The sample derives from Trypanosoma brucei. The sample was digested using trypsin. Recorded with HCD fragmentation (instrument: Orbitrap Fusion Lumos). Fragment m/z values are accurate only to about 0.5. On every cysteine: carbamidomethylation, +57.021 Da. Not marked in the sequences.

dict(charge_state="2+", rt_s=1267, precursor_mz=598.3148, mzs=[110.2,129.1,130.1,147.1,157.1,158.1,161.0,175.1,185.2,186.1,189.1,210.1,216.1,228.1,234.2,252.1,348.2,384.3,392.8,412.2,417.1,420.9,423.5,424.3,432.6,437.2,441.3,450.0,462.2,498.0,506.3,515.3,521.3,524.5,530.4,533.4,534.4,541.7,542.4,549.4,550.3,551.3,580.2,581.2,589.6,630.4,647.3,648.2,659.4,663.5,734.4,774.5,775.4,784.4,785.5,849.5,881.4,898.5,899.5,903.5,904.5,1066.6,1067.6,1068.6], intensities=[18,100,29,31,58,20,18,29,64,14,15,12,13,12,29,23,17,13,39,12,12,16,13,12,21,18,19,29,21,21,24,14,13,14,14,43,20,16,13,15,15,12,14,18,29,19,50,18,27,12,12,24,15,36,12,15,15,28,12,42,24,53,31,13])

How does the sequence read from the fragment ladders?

The precursor has m/z 598.3148 and charge 2+, which gives a neutral mass of 1194.615 Da.

y ladder from the C-terminus, baseline water + proton = 19.018:
y1 147.1: +128.1 = K/Q
y2 234.2: +87.1 = S
y3 348.2: +114.0 = N
y4 462.2: +114.0 = N
y5 533.4: +71.2 = A
y6 647.3: +113.9 = N
y7 784.4: +137.1 = H
y8 898.5: +114.1 = N
From the last y ion to the intact peptide (MH+): 297.1 = a gap that may be C(+57.02) + H (this step gives no order)

b ions read from the N-terminal end; the starting point is a proton (1.007):
b2 185.2: +184.2 = a gap that may be A + L/I, or P + S (this step gives no order)
b4 412.2: +227.0 = a gap that may be A + R, or K/Q + V, or L/I + N (this step gives no order)
b5 549.4: +137.2 = H
b6 663.5: +114.1 = N
b7 734.4: +70.9 = A

Between the cleavages of b 185.2 and y 898.5, by the precursor mass: 112.9 = L/I

Sequence with mass gaps: {184.2}LNHNANNS(K/Q). Read L as L or I.

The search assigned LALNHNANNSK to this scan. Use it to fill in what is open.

The gap of 184.2 is LA, calculated 184.121.
Calculated mass 1194.611 Da; observed 1194.615 Da.

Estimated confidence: high, 99%
Ions assigned:
y(1)-H2O	129.1
b(2)	185.2
a(2)	157.1
y(6)	647.3
y(5)	533.4
y(7)++	392.8
y(7)	784.4
y(1)	147.1
y(2)	234.2
parent-H2O++	589.6
y(8)	898.5
y(9)++	506.3
y(4)	462.2
y(5) iso1	534.4
y(6) iso1	648.2
immonium H	110.2
y(3)	348.2
y(8)-NH3	881.4
b(5)	549.4
y(5)-H2O	515.3
y(2)-H2O	216.1
a(4)	384.3
y(8) iso1	899.5
y(7) iso1	785.5
b(7)	734.4
b(6)	663.5
b(4)	412.2